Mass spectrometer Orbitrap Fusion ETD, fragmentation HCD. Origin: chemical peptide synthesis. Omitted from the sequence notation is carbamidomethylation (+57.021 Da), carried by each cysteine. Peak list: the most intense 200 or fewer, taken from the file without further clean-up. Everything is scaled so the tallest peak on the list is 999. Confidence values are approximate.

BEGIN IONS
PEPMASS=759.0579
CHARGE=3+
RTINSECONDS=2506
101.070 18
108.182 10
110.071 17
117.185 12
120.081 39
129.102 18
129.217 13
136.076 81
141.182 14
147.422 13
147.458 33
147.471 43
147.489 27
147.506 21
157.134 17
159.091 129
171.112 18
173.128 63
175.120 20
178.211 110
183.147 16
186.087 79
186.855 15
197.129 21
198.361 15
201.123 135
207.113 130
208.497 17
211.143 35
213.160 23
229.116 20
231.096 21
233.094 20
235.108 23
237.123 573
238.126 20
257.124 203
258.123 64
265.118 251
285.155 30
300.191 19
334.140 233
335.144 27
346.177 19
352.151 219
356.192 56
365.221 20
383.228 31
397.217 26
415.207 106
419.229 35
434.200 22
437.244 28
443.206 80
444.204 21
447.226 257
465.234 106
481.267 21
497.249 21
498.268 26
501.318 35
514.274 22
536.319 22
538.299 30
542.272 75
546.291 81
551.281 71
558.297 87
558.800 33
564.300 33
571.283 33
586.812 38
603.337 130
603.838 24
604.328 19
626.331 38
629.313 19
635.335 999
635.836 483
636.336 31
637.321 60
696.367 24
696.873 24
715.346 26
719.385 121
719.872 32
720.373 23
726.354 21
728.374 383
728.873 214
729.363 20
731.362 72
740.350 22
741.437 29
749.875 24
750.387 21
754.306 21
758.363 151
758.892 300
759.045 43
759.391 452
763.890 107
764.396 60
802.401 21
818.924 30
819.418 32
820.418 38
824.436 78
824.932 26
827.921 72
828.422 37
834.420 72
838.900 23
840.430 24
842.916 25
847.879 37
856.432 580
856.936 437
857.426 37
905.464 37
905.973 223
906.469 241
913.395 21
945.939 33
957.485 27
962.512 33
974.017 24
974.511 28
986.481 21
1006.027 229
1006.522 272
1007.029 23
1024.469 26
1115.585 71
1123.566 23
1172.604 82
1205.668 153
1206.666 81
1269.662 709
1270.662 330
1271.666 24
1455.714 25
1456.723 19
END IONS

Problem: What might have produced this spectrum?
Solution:
  TYSLVGQAWPGPLADM(ox)APTRK | 0.99

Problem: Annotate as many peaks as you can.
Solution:
- 101.070: imm Q
- 129.102: y1-H2O
- 136.076: imm Y
- 159.091: imm W
- 173.128: internal SL-CO
- 183.147: internal PL-CO
- 186.087: internal GQ
- 201.123: internal SL
- 211.143: internal PL
- 213.160: internal LV
- 237.123: a2
- 238.126: a2 isotope
- 257.124: internal GQA
- 258.123: internal AW
- 265.118: b2
- 285.155: internal VGQ
- 300.191: internal SLV
- 334.140: b3-H2O
- 335.144: b3-H2O isotope
- 352.151: b3
- 356.192: internal VGQA
- 365.221: internal PGPL
- 437.244: a4
- 443.206: internal GQAW
- 444.204: internal GQAW isotope
- 447.226: b4-H2O
- 465.234: b4
- 501.318: y4
- 546.291: b5-H2O
- 551.281: internal PGPLAD
- 558.297: y10^2
- 558.800: y10^2 isotope
- 564.300: b5
- 586.812: y11^2
- 603.337: y12-CH4SO^2
- 603.838: y12-CH4SO^2 isotope
- 626.331: y12-H2O^2
- 635.335: y12^2
- 635.836: y12^2 isotope
- 636.336: y12^2 2nd isotope
- 696.367: y13-CH4SO^2
- 696.873: y13-CH4SO^2 isotope
- 719.385: y6
- 719.872: y13-NH3^2
- 720.373: y13-NH3^2 isotope
- 728.374: y13^2
- 728.873: y13^2 isotope
- 729.363: y13^2 2nd isotope
- 731.362: b7-H2O
- 759.045: parent^3
- 763.890: y14^2
- 764.396: y14^2 isotope
- 802.401: b8-H2O
- 818.924: y15-H2O^2
- 819.418: y15-H2O^2 isotope
- 820.418: b8
- 824.436: y16-CH4SO^2
- 824.932: y16-CH4SO^2 isotope
- 827.921: y15^2
- 828.422: y15^2 isotope
- 834.420: y7
- 856.432: y16^2
- 856.936: y16^2 isotope
- 857.426: y16^2 2nd isotope
- 905.464: y8
- 905.973: y17^2
- 906.469: y17^2 isotope
- 962.512: y18^2
- 974.017: y19-CH4SO^2
- 974.511: y19-CH4SO^2 isotope
- 1006.027: y19^2
- 1006.522: y19^2 isotope
- 1007.029: y19^2 2nd isotope
- 1115.585: y10
- 1172.604: y11
- 1205.668: y12-CH4SO
- 1206.666: y12-CH4SO isotope
- 1269.662: y12
- 1270.662: y12 isotope
- 1271.666: y12 2nd isotope

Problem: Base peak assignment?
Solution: m/z: 635.335 | Ion: y12^2 | Description: the last 12 residues (PGPLADMAPTRK), charge 2+

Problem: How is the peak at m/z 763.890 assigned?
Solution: m/z 763.890 is assigned as y14^2, that is, the last 14 residues (AWPGPLADMAPTRK), charge 2+.

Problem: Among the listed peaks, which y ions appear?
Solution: y4, y6, y7, y8, y10, y11, y12, y13, y14, y15, y16, y17, y18 and y19.

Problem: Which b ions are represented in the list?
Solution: b2, b3, b4, b5 and b8.